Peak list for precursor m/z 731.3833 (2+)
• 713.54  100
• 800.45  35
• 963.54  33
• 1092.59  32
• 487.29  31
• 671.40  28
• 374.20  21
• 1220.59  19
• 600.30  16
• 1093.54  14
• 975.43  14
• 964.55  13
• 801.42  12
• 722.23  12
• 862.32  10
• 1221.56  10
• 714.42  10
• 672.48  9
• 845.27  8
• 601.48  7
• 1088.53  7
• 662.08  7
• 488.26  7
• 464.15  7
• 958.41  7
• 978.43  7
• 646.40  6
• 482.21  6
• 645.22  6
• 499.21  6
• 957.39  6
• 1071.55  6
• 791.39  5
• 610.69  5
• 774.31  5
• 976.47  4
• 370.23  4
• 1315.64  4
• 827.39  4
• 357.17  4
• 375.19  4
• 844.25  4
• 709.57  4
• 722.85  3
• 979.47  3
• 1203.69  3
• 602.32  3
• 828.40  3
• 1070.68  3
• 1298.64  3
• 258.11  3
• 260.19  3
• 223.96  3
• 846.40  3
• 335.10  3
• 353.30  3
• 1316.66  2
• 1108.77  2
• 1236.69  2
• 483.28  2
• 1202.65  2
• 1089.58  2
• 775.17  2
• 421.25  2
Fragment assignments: 260.19 [y2+ +IK], 374.20 [y3+ +N], 487.29 [y4+ +L], 600.30 [y5+ +L], 671.40 [y6+ +A], 800.45 [y7+ +E], 963.54 [y8+ +Y], 1092.59 [y9+ +E], 1220.59 [y10+ +Q], 646.40 [y11++ +A], 370.23 [b3+ +(+42.01)-QAQ], 499.21 [b4+ +E], 791.39 [b6+ +YE], 862.32 [b7+ +A], 975.43 [b8+ +L], 1088.53 [b9+ +L], 1315.64 [b11+ +NI], 357.17 [y3-NH3+], 1203.69 [y10-NH3+], 645.22 [b5-NH3+], 774.31 [b6-NH3+], 844.25 [b7-H2O+], 845.27 [b7-NH3+], 957.39 [b8-H2O+], 958.41 [b8-NH3+], 1071.55 [b9-NH3+], 1298.64 [b11-NH3+], 722.23 [prec-H2O++], 375.19 [y3+ M+1], 488.26 [y4+ M+1], 601.48 [y5+ M+1], 672.48 [y6+ M+1], 775.17 [b6-NH3+ M+1], 801.42 [y7+ M+1], 846.40 [b7-NH3+ M+1], 964.55 [y8+ M+1], 976.47 [b8+ M+1], 1089.58 [b9+ M+1], 1093.54 [y9+ M+1], 1221.56 [y10+ M+1], 1316.66 [b11+ M+1]
Candidate: (+42.01)-QAQEYEALLNIK
Match probability: 0.75
Observed mass: 1460.752 Da

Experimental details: Sampled organism(s): Homo sapiens. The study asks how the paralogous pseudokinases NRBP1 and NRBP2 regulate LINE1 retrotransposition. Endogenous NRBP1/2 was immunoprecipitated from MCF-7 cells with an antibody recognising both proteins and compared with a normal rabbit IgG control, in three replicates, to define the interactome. The sample: strain: MCF-7; material: cells; extract: immunoprecipitate, in-gel trypsin digest. Digestion: trypsin. Fragment masses are of low resolution, good to about 0.5 m/z.